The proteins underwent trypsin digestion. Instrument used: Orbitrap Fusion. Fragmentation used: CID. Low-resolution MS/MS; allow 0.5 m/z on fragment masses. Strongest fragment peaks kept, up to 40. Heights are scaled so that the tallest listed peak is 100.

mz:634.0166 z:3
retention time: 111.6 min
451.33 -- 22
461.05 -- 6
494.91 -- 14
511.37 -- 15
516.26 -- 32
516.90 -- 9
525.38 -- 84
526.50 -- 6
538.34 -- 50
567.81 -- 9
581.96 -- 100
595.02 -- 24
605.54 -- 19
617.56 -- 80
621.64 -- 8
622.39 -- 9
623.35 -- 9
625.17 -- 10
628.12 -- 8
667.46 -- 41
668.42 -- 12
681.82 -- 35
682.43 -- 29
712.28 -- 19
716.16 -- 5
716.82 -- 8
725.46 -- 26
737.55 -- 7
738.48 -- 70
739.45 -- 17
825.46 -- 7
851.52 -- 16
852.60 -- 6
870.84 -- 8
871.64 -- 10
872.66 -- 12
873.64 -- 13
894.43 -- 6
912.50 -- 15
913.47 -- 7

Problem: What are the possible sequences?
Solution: [+304.2071]-YEDLSHLAESK[+304.2071] [0.99]

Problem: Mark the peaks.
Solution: 451.33 -> y(1), 494.91 -> y(6)(2+), 516.26 -> b(6)-H2O(2+), 525.38 -> b(6)(2+), 538.34 -> y(2), 581.96 -> b(7)(2+), 595.02 -> y(8)(2+), 617.56 -> b(8)(2+), 628.12 -> parent-H2O(3+), 667.46 -> y(3), 668.42 -> y(3) 13C, 681.82 -> b(9)(2+), 712.28 -> b(3), 725.46 -> b(10)(2+), 738.48 -> y(4), 739.45 -> y(4) 13C, 825.46 -> b(4), 851.52 -> y(5), 852.60 -> y(5) 13C, 894.43 -> b(5)-H2O, 912.50 -> b(5), 913.47 -> b(5) 13C

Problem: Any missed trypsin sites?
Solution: There are none.

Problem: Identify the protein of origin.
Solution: Utrophin (UTRN, P46939), residues 1318 to 1328.

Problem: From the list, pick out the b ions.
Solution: b3, b4, b5, b6, b7, b8, b9 and b10.

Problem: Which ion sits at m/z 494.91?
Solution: The ion y(6)(2+) accounts for m/z 494.91: the last 6 residues (HLAESK), charge 2+.